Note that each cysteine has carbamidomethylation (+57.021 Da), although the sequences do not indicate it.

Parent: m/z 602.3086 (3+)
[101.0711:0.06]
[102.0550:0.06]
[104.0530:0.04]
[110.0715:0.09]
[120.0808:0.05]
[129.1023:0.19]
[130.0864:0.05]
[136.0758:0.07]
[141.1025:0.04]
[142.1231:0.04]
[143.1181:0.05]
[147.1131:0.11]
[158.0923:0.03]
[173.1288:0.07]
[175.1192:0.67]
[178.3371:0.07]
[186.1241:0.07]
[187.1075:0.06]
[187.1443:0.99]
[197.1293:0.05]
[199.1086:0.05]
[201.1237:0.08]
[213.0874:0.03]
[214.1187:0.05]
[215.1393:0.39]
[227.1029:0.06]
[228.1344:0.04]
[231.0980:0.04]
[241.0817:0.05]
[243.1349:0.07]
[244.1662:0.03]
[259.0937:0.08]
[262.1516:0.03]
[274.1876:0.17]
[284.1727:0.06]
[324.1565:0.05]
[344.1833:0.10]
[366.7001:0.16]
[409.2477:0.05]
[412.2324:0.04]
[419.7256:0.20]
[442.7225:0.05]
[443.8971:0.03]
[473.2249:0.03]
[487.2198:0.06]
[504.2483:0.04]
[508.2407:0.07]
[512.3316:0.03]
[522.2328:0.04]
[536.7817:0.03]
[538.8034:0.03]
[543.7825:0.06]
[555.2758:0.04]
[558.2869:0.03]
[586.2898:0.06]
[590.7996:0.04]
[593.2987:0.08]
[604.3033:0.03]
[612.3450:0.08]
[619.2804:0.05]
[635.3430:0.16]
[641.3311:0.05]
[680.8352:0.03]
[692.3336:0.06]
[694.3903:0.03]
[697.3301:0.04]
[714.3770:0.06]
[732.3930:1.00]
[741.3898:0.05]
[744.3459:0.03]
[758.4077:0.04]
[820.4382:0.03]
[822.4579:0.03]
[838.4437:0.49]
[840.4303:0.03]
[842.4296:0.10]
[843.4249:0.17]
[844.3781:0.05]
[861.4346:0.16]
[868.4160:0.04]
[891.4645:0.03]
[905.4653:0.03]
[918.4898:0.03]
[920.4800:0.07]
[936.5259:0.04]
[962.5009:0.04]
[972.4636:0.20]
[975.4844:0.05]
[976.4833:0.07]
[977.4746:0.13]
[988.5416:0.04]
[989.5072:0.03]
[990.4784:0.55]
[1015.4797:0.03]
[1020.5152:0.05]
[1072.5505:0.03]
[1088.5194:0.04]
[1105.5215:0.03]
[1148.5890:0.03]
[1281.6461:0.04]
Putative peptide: ISVQDNGPGVPESLQHK
Confidence in the match: very strong
Mods: none
Formula: C77H125N23O27
Mass error: -4.2 ppm
Intensity explained: 18%
Protein match: histidine kinase (VC_2136, H9L4P6)
Residues: 273-289
Observed mass: 1803.904 Da
Fragment ions: 101.0711 = imm. Q, 102.0550 = imm. E, 110.0715 = imm. H, 129.1023 = y1-H2O, 130.0864 = y1-NH3, 147.1131 = y1, 173.1288 = a2, 201.1237 = b2, 284.1727 = y2, 412.2324 = y3, 419.7256 = y7 2+, 612.3450 = y5, 680.8352 = y13-NH3 2+, 741.3898 = y6, 820.4382 = y7-H2O, 838.4437 = y7, 868.4160 = b9, 920.4800 = y8-NH3
Likely also present: TLEEPPEYVK (2+), giving 215.1393 = b2, 344.1833 = b3, 409.2477 = y3, 473.2249 = b4, 635.3430 = y5, 732.3930 = y6, 861.4346 = y7, 990.4784 = y8

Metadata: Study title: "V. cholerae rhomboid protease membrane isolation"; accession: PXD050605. The origin of the sample is Vibrio cholerae O1 biovar El Tor str. N16961. Sample conditions: strain: N16961; material: membrane fraction; fraction: gel band 10. Proteolysis: trypsin. Which instrument? Orbitrap Fusion Lumos.